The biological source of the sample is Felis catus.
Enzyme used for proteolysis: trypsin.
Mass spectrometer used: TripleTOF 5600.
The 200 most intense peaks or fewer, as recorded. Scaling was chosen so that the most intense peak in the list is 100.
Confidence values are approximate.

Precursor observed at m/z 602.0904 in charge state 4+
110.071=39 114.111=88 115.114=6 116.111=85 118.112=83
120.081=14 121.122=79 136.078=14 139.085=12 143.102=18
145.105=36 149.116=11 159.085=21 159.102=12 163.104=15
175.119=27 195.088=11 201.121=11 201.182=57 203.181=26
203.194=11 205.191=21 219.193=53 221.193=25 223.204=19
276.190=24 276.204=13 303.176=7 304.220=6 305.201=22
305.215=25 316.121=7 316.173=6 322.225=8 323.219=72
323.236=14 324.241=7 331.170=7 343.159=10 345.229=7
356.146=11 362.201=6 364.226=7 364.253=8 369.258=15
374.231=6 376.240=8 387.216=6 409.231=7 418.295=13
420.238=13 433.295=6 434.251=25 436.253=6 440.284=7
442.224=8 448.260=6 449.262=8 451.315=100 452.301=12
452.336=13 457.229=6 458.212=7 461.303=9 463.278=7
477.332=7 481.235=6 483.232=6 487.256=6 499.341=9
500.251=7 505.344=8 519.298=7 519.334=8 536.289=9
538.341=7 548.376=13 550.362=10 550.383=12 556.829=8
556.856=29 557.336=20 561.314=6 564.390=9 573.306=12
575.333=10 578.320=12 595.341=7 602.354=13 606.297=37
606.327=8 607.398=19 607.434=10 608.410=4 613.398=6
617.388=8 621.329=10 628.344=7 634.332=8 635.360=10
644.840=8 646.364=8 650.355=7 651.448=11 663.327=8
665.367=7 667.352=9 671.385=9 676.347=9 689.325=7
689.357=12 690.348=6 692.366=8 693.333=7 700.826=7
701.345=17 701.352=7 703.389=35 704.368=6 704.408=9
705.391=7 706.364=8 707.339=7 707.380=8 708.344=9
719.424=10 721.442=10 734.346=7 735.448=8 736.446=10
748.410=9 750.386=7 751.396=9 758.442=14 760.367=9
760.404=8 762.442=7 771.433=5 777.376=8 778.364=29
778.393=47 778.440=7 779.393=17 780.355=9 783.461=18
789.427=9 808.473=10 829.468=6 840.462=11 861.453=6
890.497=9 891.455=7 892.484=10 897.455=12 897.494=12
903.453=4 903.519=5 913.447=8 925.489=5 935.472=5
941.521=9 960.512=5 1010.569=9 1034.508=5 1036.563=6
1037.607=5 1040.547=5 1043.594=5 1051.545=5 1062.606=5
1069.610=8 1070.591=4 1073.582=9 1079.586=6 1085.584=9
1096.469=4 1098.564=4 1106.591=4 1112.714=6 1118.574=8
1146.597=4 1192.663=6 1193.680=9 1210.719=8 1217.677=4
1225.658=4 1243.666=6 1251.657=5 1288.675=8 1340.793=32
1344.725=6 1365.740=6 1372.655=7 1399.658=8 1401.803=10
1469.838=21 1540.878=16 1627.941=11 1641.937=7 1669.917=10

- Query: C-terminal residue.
  Lysine, symbol K.

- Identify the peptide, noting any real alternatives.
  (itraq8)-K(itraq8)IFDIDEAEEGVK(itraq8)
Assignment confidence: near certain, 99%
Alternative assignments: nothing close

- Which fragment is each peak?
  114.11 is reporter ion, 115.11 is reporter ion, 116.11 is reporter ion, 118.11 is reporter ion, 121.12 is reporter ion, 369.26 is b1++, 451.32 is y1, 499.34 is b3++, 550.38 is y2, 607.40 is y3, 613.40 is b5++, 719.42 is y4-NH3, 736.45 is y4, 778.39 is y11++, 1340.79 is b6, 1469.84 is b7, 1540.88 is b8, 1669.92 is b9